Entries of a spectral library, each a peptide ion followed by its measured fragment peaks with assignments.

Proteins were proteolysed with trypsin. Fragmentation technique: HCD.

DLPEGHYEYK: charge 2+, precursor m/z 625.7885
[
(110.071,21%) "imm. H"
(115.087,5%)
(120.081,9%)
(129.103,50%) "y1-H2O"
(130.087,21%) "y1-NH3"
(136.076,14%) "imm. Y"
(141.102,12%)
(147.113,37%) "y1"
(167.093,6%) "internal GH-CO"
(169.098,11%)
(173.092,6%)
(175.119,22%)
(183.113,8%)
(185.092,5%)
(195.089,13%) "internal GH"
(199.108,21%) "internal PE-CO"
(201.124,100%) "a2"
(201.148,5%)
(215.140,4%)
(227.104,20%) "internal PE"
(229.118,10%) "b2"
(244.093,7%)
(248.160,11%)
(284.124,4%) "internal PEG"
(287.150,5%)
(298.139,10%)
(310.177,18%) "y2"
(326.170,6%) "b3"
(358.149,5%) "internal GHY"
(385.258,5%)
(393.189,5%)
(421.186,7%) "internal PEGH"
(439.219,6%) "y3"
(487.194,10%) "internal EGHY"
(493.721,5%)
(511.734,53%) "y8++"
(556.252,4%)
(568.279,11%) "y9++"
(577.292,16%)
(584.250,9%) "internal PEGHY"
(602.280,11%) "y4"
(664.335,6%)
(680.290,4%)
(713.291,21%) "internal PEGHYE"
(739.342,9%) "y5"
(751.361,5%)
(752.375,8%)
(757.398,5%)
(778.353,6%) "y6-H2O"
(796.362,24%) "y6"
(821.400,5%)
(852.425,13%)
(853.428,15%)
(876.358,13%)
(888.400,5%)
(906.424,13%)
(907.393,7%) "y7-H2O"
(925.403,21%) "y7"
(951.483,8%)
(952.480,8%)
(989.453,4%)
(1022.459,33%) "y8"
(1080.519,7%)
(1081.517,7%)
]
Posterior probability: 99%

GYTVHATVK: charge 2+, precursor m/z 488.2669
[
(110.072,31%) "imm. H"
(112.087,8%)
(116.071,5%)
(120.081,20%)
(127.087,14%)
(129.103,35%) "y1-H2O"
(130.087,25%) "y1-NH3"
(136.076,61%) "imm. Y"
(147.113,35%) "y1"
(155.117,6%)
(158.092,6%)
(173.129,18%)
(175.119,48%)
(187.145,17%)
(191.085,36%)
(193.098,100%) "a2"
(199.180,6%)
(201.124,6%) "y4-NH3++"
(209.104,14%) "internal HA"
(215.139,7%)
(219.081,5%)
(221.092,19%) "b2"
(233.166,8%)
(237.131,5%)
(246.181,6%) "y2"
(278.169,5%) "y5++"
(304.129,15%) "b3-H2O"
(308.172,6%) "internal VHA"
(310.151,6%) "internal HAT"
(322.141,13%) "b3"
(334.112,9%)
(338.184,12%) "internal TVH"
(347.228,10%) "y3"
(375.202,5%)
(378.226,6%) "y7++"
(379.196,10%)
(391.210,8%)
(409.220,15%) "internal TVHA"
(418.266,17%) "y4"
(463.660,12%)
(471.222,11%)
(472.668,14%)
(479.232,6%)
(492.258,6%)
(510.266,6%)
(531.287,8%)
(537.312,5%) "y5-H2O"
(555.328,34%) "y5"
(591.322,7%)
(593.208,12%)
(595.366,9%)
(654.396,11%) "y6"
(660.329,12%)
(697.290,8%)
(712.354,10%)
(749.303,8%)
(755.442,25%) "y7"
(757.385,46%)
(772.361,6%)
(818.374,5%)
(838.405,9%)
(862.425,6%)
(904.334,5%)
(952.495,16%)
]
Posterior probability: 99%

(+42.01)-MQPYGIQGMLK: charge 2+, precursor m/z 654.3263
[
(110.071,23%)
(112.113,8%)
(120.081,57%)
(129.102,44%) "y1-H2O"
(130.066,7%)
(130.087,14%) "y1-NH3"
(136.076,58%) "imm. Y"
(143.119,11%)
(146.064,11%) "a1"
(147.113,32%) "y1"
(157.134,6%)
(158.093,7%)
(159.093,10%)
(167.082,10%)
(171.113,12%)
(174.059,16%) "b1"
(175.120,33%)
(183.113,7%)
(183.149,10%)
(185.093,6%)
(187.145,19%)
(196.061,18%)
(197.129,12%)
(201.125,18%)
(211.145,9%)
(213.089,9%)
(215.139,12%)
(223.109,10%)
(225.197,10%)
(225.775,8%)
(233.130,14%)
(244.167,13%)
(258.143,6%)
(259.076,28%)
(260.197,7%) "y2"
(277.087,11%)
(298.139,9%)
(302.118,7%) "b2"
(342.114,15%)
(360.124,30%)
(401.289,13%)
(448.264,8%) "y4"
(516.315,9%)
(542.284,6%)
(543.287,6%)
(559.292,13%) "y5-NH3"
(576.321,8%) "y5"
(615.383,13%)
(635.344,11%)
(691.353,8%)
(746.430,17%) "y7"
(747.417,6%)
(762.452,18%)
(794.377,6%)
(815.456,7%)
(819.474,100%)
(860.439,7%)
(877.451,12%)
(909.488,16%) "y8"
(932.560,31%)
(989.566,6%)
(991.536,7%)
(1006.533,23%) "y9"
(1033.608,35%)
]
Posterior probability: 99%

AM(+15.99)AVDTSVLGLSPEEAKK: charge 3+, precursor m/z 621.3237
[
(110.072,49%)
(120.081,44%)
(129.103,91%) "y1-H2O"
(130.086,24%) "y1-NH3"
(133.061,15%)
(136.076,59%)
(138.055,100%)
(141.103,10%)
(143.118,29%)
(147.113,45%) "y1"
(155.082,15%) "b2-CH4SO"
(157.097,9%)
(159.092,9%)
(169.098,14%)
(169.134,25%)
(171.113,22%)
(173.093,10%)
(173.129,12%)
(175.119,37%)
(183.149,9%)
(185.092,14%)
(185.129,9%)
(185.166,10%)
(197.092,14%)
(197.129,15%)
(200.140,15%)
(201.124,15%)
(202.053,18%)
(204.135,13%)
(207.114,9%)
(215.140,15%)
(217.083,9%)
(219.080,32%) "b2"
(226.120,10%) "b3-CH4SO"
(228.135,11%)
(240.135,12%) "internal GLS-H2O"
(244.166,10%)
(249.161,9%)
(258.146,10%) "internal GLS"
(286.104,11%)
(290.118,21%) "b3"
(351.196,13%) "y6++"
(356.147,10%) "internal PEE"
(385.176,9%)
(387.185,11%) "internal AVDT"
(394.712,10%) "y7++"
(436.223,14%)
(440.280,9%)
(456.207,9%)
(499.308,18%)
(555.279,23%) "internal PEEAK"
(604.325,12%) "y5"
(628.299,9%)
(674.284,21%) "b7-H2O"
(701.386,59%) "y6"
(788.419,47%) "y7"
(801.491,17%)
(836.443,9%)
(901.499,17%) "y8"
(958.521,93%) "y9"
(981.451,11%)
(997.611,10%)
(1038.497,16%)
(1071.605,41%) "y10"
]
Posterior probability: 99%